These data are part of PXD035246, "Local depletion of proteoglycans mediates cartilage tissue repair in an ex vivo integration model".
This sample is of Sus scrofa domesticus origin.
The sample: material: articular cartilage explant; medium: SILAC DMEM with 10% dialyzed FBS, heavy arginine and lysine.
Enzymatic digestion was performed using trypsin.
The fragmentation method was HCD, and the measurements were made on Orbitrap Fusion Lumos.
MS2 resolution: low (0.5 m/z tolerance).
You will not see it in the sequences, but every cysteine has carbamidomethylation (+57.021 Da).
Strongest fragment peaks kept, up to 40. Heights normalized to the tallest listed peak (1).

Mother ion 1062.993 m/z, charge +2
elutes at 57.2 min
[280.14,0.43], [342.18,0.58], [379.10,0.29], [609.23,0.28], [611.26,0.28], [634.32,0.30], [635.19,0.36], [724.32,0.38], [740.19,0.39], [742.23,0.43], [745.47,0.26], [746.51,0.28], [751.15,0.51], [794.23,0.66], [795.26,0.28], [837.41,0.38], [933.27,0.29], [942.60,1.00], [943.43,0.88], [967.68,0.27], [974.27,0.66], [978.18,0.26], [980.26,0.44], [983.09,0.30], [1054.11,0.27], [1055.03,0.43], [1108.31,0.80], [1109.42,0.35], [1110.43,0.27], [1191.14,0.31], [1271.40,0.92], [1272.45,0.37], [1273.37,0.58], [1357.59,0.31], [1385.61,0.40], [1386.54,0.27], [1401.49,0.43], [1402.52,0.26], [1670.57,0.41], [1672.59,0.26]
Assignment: ILDLGNDIYQWCGSNSNR
Probability correct: 0.90
PTMs: only the fixed ones
Theoretical neutral mass: 2123.9695 Da
Share of listed intensity explained: 38%
Cleavages seen: 7 of 17
Observed mass: 2123.971 Da
Peptide ends: one end was not made by the enzyme
Order not fixed by the main ion series: I1-D3, G5-I8, G13-R18
Explained peaks: {"b3": 342.18, "b6-17": 609.23, "y6": 634.32, "b7-17": 724.32, "y7": 794.23, "y7+i": 795.26, "b8-17": 837.41, "y8": 980.26, "prec-18^2": 1054.11, "y9": 1108.31, "y9+i": 1109.42, "y10": 1271.40, "y10+i": 1272.45, "y14": 1670.57}